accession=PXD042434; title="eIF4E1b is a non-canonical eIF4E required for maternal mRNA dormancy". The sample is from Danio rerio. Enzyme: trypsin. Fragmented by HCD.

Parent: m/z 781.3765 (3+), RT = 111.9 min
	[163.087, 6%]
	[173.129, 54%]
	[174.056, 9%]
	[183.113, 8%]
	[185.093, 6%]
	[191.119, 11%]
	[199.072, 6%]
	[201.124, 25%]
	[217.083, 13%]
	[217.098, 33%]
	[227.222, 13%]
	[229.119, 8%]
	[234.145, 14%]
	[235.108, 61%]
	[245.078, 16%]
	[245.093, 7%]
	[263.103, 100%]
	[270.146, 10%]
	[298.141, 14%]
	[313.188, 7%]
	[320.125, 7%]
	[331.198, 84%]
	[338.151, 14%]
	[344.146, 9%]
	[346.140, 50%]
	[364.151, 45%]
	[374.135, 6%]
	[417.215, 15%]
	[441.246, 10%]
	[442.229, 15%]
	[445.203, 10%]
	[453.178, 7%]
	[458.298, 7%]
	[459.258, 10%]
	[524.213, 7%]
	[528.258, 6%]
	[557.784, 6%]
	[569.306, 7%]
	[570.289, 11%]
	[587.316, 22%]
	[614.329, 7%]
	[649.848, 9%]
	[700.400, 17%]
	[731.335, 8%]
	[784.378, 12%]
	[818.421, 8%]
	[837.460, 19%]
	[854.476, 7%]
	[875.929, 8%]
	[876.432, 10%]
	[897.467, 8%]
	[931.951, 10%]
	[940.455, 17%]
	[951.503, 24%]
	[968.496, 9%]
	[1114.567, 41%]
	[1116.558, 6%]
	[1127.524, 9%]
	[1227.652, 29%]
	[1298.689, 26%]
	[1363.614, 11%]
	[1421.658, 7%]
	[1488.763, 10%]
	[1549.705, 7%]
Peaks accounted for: {"int. TV-CO": 173.129, "int. TV-H2O": 183.113, "int. PS": 185.093, "int. DT-H2O": 199.072, "int. TV": 201.124, "int. DT": 217.083, "int. VE": 229.119, "y2": 234.145, "a2": 235.108, "int. ED": 245.078, "b2-H2O": 245.093, "b2": 263.103, "y3-H2O": 313.188, "y3": 331.198, "int. FW[Trp->Kynurenin]": 338.151, "int. VED": 344.146, "b3-H2O": 346.140, "b3": 364.151, "y4-H2O": 441.246, "y4-NH3": 442.229, "int. DFW[Trp->Kynurenin]": 453.178, "y4": 459.258, "int. DFW[Trp->Kynurenin]A": 524.213, "int. LYNH": 528.258, "y9²⁺": 557.784, "y5-H2O": 569.306, "y5-NH3": 570.289, "y5": 587.316, "y10²⁺": 614.329, "y11²⁺": 649.848, "y6": 700.400, "y13²⁺": 818.421, "y7": 837.460, "y14²⁺": 875.929, "y14²⁺+i": 876.432, "y15²⁺": 940.455, "y8": 951.503, "y9": 1114.567, "y10": 1227.652, "y11": 1298.689, "y12": 1488.763}
Assignment: FDTVEDFW[Trp->Kynurenin]ALYNHIQQPSK
Confidence: probable, 90%
Competing matches: none close
Mods: oxidation to kynurenine on W8
Formula: C108H152N26O33
Monoisotopic mass: 2341.1015 Da
Precursor error: +2.6 ppm
Residues the ladder does not order: F1-D2, S18-K19